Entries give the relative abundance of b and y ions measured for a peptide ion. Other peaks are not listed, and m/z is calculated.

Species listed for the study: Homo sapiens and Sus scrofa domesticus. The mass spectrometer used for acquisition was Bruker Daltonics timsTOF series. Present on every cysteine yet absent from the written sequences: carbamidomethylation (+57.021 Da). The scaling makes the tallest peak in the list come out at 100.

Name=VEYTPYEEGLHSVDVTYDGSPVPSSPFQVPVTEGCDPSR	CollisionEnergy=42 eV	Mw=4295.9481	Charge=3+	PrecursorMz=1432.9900
229.1183 <59> <b2>
359.2037 <45> <y3>
691.2828 <10> <y6>
930.4333 <100> <y17^2>
1117.4943 <70> <y10>
1170.0211 <73> <b21^2>
1219.5553 <55> <b22^2>
1405.6271 <10> <b12>
1590.7378 <39> <b29^2>

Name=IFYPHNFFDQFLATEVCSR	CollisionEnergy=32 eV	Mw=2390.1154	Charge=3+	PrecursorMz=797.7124
261.1598 <39> <b2>
411.6924 <33> <y7^2>
422.1816 <28> <y3>
424.2231 <26> <b3>
460.2267 <57> <b7^2>
468.2344 <29> <y8^2>
521.2501 <49> <y4>
521.2758 <24> <b4>
591.2744 <44> <b9^2>
650.2927 <71> <y5>
655.3036 <54> <b10^2>
658.3348 <4> <b5>
728.8379 <100> <b11^2>
751.3403 <87> <y6>
772.3777 <29> <b6>
785.3799 <46> <b12^2>
820.8984 <34> <b13^2>
822.3774 <56> <y7>
919.4461 <24> <b7>
935.4615 <35> <y8>
935.9436 <58> <b15^2>
985.4778 <26> <b16^2>
1065.9888 <34> <y17^2>
1066.5145 <11> <b8>
1082.5299 <27> <y9>
1139.5229 <9> <y18^2>
1181.5415 <5> <b9>
1309.6000 <35> <b10>
1456.6685 <26> <b11>

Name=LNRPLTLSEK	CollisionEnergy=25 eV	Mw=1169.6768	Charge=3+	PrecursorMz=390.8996
276.1554 <53> <y2>
363.1874 <48> <y3>
384.2354 <32> <b3>
472.2822 <59> <y8^2>
476.2715 <29> <y4>
481.2881 <65> <b4>
529.3036 <84> <y9^2>
577.3192 <43> <y5>
594.3722 <100> <b5>
690.4033 <35> <y6>
695.4199 <27> <b6>
787.4560 <28> <y7>

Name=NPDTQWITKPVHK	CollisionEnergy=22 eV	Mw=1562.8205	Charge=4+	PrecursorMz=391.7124
240.6501 <36> <y4^2>
284.1717 <34> <y2>
355.2214 <100> <y6^2>
383.2401 <15> <y3>
428.1776 <19> <b4>
480.2929 <40> <y4>
504.8031 <36> <y8^2>
556.2361 <11> <b5>
709.4355 <20> <y6>
822.5196 <30> <y7>

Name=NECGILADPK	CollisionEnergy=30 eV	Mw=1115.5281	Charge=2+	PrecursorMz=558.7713
244.1656 <83> <y2>
359.1925 <38> <y3>
404.1234 <34> <b3>
543.3137 <44> <y5>
574.2290 <36> <b5>
656.3978 <48> <y6>
713.4192 <100> <y7>
873.4499 <33> <y8>
1002.4924 <23> <y9>

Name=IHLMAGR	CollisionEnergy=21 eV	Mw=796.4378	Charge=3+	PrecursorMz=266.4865
232.1404 <13> <y2>
251.1503 <100> <b2>
274.1547 <3> <y5^2>
303.1775 <56> <y3>
364.2343 <90> <b3>
434.2180 <22> <y4>
547.3021 <27> <y5>

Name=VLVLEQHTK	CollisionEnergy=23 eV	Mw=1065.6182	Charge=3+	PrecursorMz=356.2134
378.2060 <52> <y6^2>
385.2194 <50> <y3>
427.7402 <47> <y7^2>
513.2780 <22> <y4>
642.3206 <42> <y5>
755.4046 <100> <y6>
819.4723 <41> <b7>
854.4730 <38> <y7>

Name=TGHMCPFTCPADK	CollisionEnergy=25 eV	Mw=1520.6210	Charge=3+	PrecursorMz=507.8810
262.1397 <60> <y2>
296.1353 <43> <b3>
333.1768 <64> <y3>
342.6332 <100> <b6^2>
346.1576 <58> <y6^2>
427.1758 <71> <b4>
430.2296 <86> <y4>
466.6913 <58> <b8^2>
468.2182 <76> <y8^2>
587.2065 <65> <b5>
590.2603 <75> <y5>
684.2592 <79> <b6>
691.3080 <65> <y6>
831.3276 <45> <b7>
838.3763 <16> <y7>
932.3753 <52> <b8>
935.4291 <31> <y8>

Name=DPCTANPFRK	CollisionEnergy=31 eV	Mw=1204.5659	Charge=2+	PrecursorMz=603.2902
373.1176 <60> <b3>
545.2025 <100> <b5>
547.3351 <98> <y4>
659.2454 <54> <b6>
661.3780 <60> <y5>
732.4152 <100> <y6>
833.4628 <43> <y7>
993.4935 <85> <y8>

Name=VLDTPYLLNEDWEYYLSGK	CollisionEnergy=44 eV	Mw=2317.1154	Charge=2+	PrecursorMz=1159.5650
291.1663 <66> <y3>
328.1867 <63> <b3>
404.2504 <35> <y4>
429.2344 <100> <b4>
567.3137 <26> <y5>
689.3505 <58> <b6>
730.3770 <56> <y6>
802.4345 <9> <b7>
915.5186 <45> <b8>
1045.4989 <60> <y8>
1158.6041 <51> <b10>
1160.5259 <57> <y9>
1403.6113 <33> <y11>

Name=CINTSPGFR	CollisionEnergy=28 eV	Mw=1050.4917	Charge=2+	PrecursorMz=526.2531
388.1649 <43> <b3>
476.2616 <100> <y4>
489.2126 <50> <b4>
563.2936 <68> <y5>
664.3413 <33> <y6>
778.3842 <55> <y7>
891.4683 <37> <y8>